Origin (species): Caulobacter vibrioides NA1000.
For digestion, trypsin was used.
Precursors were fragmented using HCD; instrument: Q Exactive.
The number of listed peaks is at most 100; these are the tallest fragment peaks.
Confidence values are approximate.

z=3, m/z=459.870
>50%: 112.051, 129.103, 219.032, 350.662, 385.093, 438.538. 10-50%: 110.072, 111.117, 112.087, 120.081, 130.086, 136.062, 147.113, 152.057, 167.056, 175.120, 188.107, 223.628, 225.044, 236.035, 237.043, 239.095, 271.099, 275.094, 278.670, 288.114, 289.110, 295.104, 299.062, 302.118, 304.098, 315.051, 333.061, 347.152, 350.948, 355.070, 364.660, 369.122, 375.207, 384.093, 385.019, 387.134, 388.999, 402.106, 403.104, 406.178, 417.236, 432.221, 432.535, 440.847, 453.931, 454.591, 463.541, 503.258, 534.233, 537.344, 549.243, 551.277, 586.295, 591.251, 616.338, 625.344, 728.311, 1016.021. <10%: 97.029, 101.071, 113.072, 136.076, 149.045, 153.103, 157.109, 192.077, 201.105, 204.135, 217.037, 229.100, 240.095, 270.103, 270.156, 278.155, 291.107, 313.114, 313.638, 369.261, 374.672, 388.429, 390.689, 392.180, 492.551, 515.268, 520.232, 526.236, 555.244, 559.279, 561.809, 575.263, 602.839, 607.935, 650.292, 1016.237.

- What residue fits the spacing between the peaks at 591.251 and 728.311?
  A residue mass of 137.059, that of histidine (H), matches the observed gap of 137.060.

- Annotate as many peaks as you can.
  110.072 -> immonium H; 112.087 -> immonium R-NH3; 120.081 -> immonium F; 157.109 -> y1-H2O; 175.120 -> y1; 188.107 -> y3²⁺; 364.660 -> b6²⁺; 432.221 -> y4; 438.538 -> precursor-CH4SO³⁺; 503.258 -> y5; 534.233 -> b4; 586.295 -> y6-CH4SO; 591.251 -> b5; 650.292 -> y6; 728.311 -> b6

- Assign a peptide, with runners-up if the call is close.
  FRDDGHM[+15.9949]AGAER
Probability correct: 99%
Other contenders: -

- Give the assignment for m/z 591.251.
  It is b5 at m/z 591.251: the first 5 residues (FRDDG), charge 1+.

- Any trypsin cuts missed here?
  The sequence shows 1: after R2.

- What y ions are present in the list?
  y1, y3, y4, y5 and y6.

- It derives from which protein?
  Methyl-accepting chemotaxis protein (CCNA_02402, A0A0H3CAJ9), residues 56 to 67.